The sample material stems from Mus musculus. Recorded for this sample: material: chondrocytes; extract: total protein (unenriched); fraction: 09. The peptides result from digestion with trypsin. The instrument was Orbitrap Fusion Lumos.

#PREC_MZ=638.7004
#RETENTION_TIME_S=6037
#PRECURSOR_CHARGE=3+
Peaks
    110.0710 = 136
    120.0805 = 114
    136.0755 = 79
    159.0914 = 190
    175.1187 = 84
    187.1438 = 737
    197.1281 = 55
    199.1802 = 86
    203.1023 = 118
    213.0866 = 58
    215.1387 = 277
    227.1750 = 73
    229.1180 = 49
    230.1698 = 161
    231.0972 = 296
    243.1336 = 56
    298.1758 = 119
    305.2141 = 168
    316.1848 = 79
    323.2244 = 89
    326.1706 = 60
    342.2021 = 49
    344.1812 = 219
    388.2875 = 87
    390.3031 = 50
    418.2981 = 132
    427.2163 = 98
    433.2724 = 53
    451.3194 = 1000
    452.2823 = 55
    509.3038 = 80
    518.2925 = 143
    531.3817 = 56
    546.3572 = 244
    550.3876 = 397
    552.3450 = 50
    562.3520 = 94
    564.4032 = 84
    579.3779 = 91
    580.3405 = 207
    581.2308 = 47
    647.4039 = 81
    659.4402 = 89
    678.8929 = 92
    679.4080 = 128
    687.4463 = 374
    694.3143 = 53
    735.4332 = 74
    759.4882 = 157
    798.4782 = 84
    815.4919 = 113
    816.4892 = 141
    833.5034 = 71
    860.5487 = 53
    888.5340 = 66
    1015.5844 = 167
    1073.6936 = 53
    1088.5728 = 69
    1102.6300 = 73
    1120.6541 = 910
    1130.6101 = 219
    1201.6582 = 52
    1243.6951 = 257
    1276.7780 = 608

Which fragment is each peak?
451.3194 = y1+; 550.3876 = y2+; 687.4463 = y3+; 816.4892 = y4+; 1015.5844 = y6+; 1130.6101 = y7+; 1243.6951 = y8+; 678.8929 = y9++; 735.4332 = y10++; 215.1387 = b2+; 316.1848 = b3+; 798.4782 = y4-H2O+; 197.1281 = b2-H2O+; 298.1758 = b3-H2O+; 427.2163 = b4-H2O+; 187.1438 = a2+; 199.1802 = internal LI-CO; 203.1023 = internal TE-CO; 213.0866 = internal TE-H2O; 227.1750 = internal LI; 229.1180 = internal LD; 231.0972 = internal TE; 243.1336 = internal EL; 326.1706 = internal LTE-H2O; 342.2021 = internal ILD; 344.1812 = internal LTE; 110.0710 = Imm-H; 305.2141 = whole tag

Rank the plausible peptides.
{"TLTELILDAQEHVK[TMTpro]": "near certain"}